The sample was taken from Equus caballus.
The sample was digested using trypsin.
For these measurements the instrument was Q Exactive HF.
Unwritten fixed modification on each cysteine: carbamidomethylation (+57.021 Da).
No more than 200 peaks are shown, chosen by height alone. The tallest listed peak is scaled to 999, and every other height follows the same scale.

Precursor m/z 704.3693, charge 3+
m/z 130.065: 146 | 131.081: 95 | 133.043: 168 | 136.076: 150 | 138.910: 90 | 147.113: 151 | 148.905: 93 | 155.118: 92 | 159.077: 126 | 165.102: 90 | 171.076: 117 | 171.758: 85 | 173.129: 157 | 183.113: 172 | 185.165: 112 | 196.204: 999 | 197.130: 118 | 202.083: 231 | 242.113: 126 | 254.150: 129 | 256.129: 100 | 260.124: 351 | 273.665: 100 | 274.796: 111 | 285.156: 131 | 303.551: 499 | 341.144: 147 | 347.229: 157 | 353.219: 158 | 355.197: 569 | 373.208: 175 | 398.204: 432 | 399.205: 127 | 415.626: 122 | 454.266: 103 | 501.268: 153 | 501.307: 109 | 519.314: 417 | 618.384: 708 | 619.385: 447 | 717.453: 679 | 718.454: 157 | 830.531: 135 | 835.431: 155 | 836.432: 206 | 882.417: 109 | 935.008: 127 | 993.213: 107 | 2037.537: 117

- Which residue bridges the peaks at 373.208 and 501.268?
  The residue matching the gap of 128.060 is glutamine (Q), residue mass 128.059.

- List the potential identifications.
  1. TGTLQSNFCASNLVVTATVK	0.99

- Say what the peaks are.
  618.38  y6
717.45  y7
355.20  b4-H2O
619.39  y6 iso1
519.31  y5
260.12  b3
202.08  SN internal
373.21  b4
133.04  C(cam) immonium
347.23  y3
718.45  y7 iso1
501.27  b5
147.11  y1
830.53  y8
159.08  b2
242.11  b3-H2O
501.31  y5-H2O
131.08  a2

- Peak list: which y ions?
  y1, y3, y5, y6, y7 and y8.

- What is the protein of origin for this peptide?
  Procollagen C-endopeptidase enhancer (PCOLCE, F6WZ69), residues 382 to 401.

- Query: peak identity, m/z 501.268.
  The signal at m/z 501.268 corresponds to b5, namely the first 5 residues (TGTLQ), charge 1+.